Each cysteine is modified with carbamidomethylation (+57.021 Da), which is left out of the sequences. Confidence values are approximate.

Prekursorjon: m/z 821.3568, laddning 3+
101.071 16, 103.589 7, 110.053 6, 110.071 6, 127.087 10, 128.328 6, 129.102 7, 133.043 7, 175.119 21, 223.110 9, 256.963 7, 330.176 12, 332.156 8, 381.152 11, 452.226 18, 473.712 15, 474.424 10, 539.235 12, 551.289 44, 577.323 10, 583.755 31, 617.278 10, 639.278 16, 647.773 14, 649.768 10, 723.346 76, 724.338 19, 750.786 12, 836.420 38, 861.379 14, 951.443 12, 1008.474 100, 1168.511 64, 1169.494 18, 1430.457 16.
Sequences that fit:
  QDHVHIM[+15.9949]SMAQCGDLGDVYNR (50%)
  QDHVHIMSM[+15.9949]AQCGDLGDVYNR (50%)
The fragments leave the site open.
Source protein: arginine kinase (Argk3, Q9VF23); Residues: 318-338; Protein's organism: Drosophila melanogaster
Identified fragments for the first candidate:
101.071 16 (a1), 103.589 7 (unassigned), 110.053 6 (unassigned), 110.071 6 (imm H), 127.087 10 (unassigned), 128.328 6 (unassigned), 129.102 7 (unassigned), 133.043 7 (imm C(cam)), 175.119 21 (y1), 223.110 9 (unassigned), 256.963 7 (unassigned), 330.176 12 (unassigned), 332.156 8 (unassigned), 381.152 11 (b3), 452.226 18 (y3), 473.712 15 (b8-H2O++), 474.424 10 (unassigned), 539.235 12 (b9-H2O++), 551.289 44 (y4), 577.323 10 (unassigned), 583.755 31 (b10++), 617.278 10 (b5), 639.278 16 (b11-NH3++), 647.773 14 (unassigned), 649.768 10 (unassigned), 723.346 76 (y6), 724.338 19 (unassigned), 750.786 12 (unassigned), 836.420 38 (y7), 861.379 14 (b15-H2O++), 951.443 12 (y8), 1008.474 100 (y9), 1168.511 64 (y10), 1169.494 18 (unassigned), 1430.457 16 (unassigned).

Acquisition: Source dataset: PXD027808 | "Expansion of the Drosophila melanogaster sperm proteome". Species sampled: Drosophila melanogaster. Sperm in LDS buffer with reducing agent, 1D SDS-PAGE, in-gel trypsin digestion; nano C18 EASY-spray column, 120 min acetonitrile gradient; Q Exactive, data-dependent Top 20 MS/MS. Conditions of this sample: strain: w1118; material: sperm from seminal vesicles; time: 7 days old; medium: cornmeal medium. Enzymatic digestion was performed using trypsin. Data acquired on Q Exactive.